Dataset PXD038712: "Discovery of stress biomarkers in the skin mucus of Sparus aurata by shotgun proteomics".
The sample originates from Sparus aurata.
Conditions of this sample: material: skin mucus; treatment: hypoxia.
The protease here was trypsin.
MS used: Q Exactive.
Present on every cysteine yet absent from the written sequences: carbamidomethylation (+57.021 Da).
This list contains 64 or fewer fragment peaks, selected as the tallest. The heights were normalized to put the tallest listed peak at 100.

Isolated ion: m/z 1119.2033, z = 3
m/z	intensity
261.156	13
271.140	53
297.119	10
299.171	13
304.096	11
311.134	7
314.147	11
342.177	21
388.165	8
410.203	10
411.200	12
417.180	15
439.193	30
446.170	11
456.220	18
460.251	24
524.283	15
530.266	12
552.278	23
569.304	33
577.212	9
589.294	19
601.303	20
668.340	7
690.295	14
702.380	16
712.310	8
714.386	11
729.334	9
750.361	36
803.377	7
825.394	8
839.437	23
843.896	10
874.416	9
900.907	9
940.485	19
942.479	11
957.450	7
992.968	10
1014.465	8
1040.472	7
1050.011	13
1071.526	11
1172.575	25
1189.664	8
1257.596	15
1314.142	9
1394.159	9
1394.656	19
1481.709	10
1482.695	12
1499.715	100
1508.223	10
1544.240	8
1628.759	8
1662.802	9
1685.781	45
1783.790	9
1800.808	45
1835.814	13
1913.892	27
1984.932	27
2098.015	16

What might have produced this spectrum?
AAQANLCIGDMILAIDGEPTETMTHLEAQNK
Confidence: 0.99

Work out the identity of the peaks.
y2 261.156, b3 271.140, ANL internal 299.171, GDM internal 304.096, QAN internal 314.147, b4 342.177, NLC internal 388.165, IGDM internal 417.180, b5-NH3 439.193, CIGD internal 446.170, b5 456.220, y4 460.251, b6-NH3 552.278, b6 569.304, y5 589.294, y6 702.380, b7-NH3 712.310, b7 729.334, y13^2+ 750.361, b8-NH3 825.394, y7 839.437, y16^2+ 900.907, y8 940.485, y17^2+ 957.450, y18^2+ 992.968, b10 1014.465, y9 1071.526, y10 1172.575, y23^2+ 1257.596, y24^2+ 1314.142, y25^2+ 1394.159, y25^2+ isotope 1394.656, y13-H2O 1481.709, y13-NH3 1482.695, y13 1499.715, y14 1628.759, y15 1685.781, y16-NH3 1783.790, y16 1800.808, y17 1913.892, y18 1984.932, y19 2098.015

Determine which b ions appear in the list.
b3, b4, b5, b6, b7 and b10.

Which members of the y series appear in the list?
y2, y4, y5, y6, y7, y8, y9, y10, y13, y14, y15, y16, y17, y18, y19, y23, y24 and y25.

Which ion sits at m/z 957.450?
Peak m/z 957.450 -> y17^2+: the last 17 residues (IDGEPTETMTHLEAQNK), charge 2+.